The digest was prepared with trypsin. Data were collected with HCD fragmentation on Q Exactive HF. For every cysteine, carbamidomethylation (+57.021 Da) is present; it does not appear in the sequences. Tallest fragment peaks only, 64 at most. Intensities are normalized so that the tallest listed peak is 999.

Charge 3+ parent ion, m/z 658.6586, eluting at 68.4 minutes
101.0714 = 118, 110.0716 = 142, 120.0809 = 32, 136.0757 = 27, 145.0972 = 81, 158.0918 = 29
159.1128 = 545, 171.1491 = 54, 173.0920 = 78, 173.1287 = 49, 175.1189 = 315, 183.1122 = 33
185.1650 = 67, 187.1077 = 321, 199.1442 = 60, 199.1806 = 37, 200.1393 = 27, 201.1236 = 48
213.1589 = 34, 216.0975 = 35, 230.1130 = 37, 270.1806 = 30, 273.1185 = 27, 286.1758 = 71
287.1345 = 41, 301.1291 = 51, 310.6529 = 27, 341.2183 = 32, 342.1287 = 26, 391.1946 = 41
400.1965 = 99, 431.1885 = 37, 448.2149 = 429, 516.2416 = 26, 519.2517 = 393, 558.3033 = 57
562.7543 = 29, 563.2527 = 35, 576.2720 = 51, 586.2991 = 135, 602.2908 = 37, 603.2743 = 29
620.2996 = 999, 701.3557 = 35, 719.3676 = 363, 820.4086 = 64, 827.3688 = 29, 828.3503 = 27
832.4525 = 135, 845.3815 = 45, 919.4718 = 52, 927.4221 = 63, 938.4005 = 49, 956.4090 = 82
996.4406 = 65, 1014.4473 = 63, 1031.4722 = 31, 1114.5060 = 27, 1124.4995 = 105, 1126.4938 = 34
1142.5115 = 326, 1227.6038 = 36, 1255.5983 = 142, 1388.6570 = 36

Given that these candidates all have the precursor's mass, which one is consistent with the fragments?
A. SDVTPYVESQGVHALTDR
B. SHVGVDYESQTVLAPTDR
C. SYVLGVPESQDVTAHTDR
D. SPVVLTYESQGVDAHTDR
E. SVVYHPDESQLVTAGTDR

Candidate E.

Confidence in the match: very high
What each peak is: 101.0714 = imm Q; 110.0716 = imm H; 136.0757 = imm Y; 145.0972 = internal-TA-CO; 158.0918 = y1-NH3; 159.1128 = a2; 171.1491 = internal-VV-CO; 173.0920 = internal-TA; 173.1287 = internal-VT-CO; 175.1189 = y1; 183.1122 = internal-VT-H2O; 185.1650 = internal-LV-CO; 187.1077 = b2; 199.1442 = internal-VV; 201.1236 = internal-VT; 213.1589 = internal-LV; 216.0975 = y4-NH3++; 230.1130 = internal-TAG; 273.1185 = y2-NH3; 286.1758 = b3; 301.1291 = internal-YH; 310.6529 = y6++; 341.2183 = internal-QLV; 342.1287 = internal-PDE; 391.1946 = y3; 400.1965 = internal-VYH; 431.1885 = y4-NH3; 448.2149 = y4; 519.2517 = y5; 558.3033 = a5; 562.7543 = b10-H2O++; 563.2527 = b10-H2O++ isotope; 586.2991 = b5; 602.2908 = y6-H2O; 603.2743 = y6-NH3; 620.2996 = y6; 701.3557 = y7-H2O; 719.3676 = y7; 832.4525 = y8; 927.4221 = b8; 996.4406 = b9-H2O; 1014.4473 = b9; 1124.4995 = b10-H2O; 1142.5115 = b10; 1227.6038 = a11; 1255.5983 = b11; 1388.6570 = y13